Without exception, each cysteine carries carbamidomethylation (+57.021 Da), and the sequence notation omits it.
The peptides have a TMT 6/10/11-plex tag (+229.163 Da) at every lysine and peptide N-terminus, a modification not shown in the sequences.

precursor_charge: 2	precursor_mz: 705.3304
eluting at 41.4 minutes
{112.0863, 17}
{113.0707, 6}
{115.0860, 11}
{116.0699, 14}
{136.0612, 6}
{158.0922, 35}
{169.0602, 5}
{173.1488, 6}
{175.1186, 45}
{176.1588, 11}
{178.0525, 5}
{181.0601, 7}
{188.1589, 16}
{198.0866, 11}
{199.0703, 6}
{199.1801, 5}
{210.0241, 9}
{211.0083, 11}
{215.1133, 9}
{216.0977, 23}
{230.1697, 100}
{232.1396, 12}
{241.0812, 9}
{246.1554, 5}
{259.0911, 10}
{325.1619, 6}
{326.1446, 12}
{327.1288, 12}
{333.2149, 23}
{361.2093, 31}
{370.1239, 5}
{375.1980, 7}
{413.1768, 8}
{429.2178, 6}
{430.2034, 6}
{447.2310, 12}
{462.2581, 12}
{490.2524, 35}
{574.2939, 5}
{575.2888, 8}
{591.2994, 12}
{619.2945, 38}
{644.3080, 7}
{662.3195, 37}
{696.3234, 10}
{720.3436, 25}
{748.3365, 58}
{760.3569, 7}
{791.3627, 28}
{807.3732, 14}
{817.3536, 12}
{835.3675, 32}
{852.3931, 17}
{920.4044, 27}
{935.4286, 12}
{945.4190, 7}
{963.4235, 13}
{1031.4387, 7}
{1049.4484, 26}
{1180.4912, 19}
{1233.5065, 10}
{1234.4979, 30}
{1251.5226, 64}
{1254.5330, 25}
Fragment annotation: imm. R-NH3 (112.0863) | y1-NH3 (158.0922) | y1 (175.1186) | int. SQ-H2O (198.0866) | y2-NH3 (215.1133) | int. SQ (216.0977) | intact tag (230.1697) | y2 (232.1396) | int. EE-H2O (241.0812) | int. EE (259.0911) | a1 (333.2149) | b1 (361.2093) | y4-H2O (429.2178) | y4-NH3 (430.2034) | y4 (447.2310) | a2 (462.2581) | b2 (490.2524) | y5 (575.2888) | a3 (591.2994) | b3 (619.2945) | y6-H2O (644.3080) | y6 (662.3195) | prec-H2O(2+) (696.3234) | a4 (720.3436) | b4 (748.3365) | y7 (791.3627) | a5 (807.3732) | b5-H2O (817.3536) | b5 (835.3675) | y8 (920.4044) | a6 (935.4286) | b6-H2O (945.4190) | b6 (963.4235) | y9-H2O (1031.4387) | y9 (1049.4484)
Rank 1: MEEESQSQGR (99%)
Calculated monoisotopic mass: 1408.6455 Da; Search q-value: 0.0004; From protein: Structural maintenance of chromosomes protein 1A (SMC1A, Q14683); Protein positions: 354-363; Species: Homo sapiens; Observed mass: 1408.646 Da; Residues whose order the peaks leave open: S7-Q8

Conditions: The sample analysed here came from Homo sapiens. Recorded for this sample: strain: MIA PaCa-2; material: cells. Digestion: trypsin. Measurements were performed with Q Exactive as the instrument.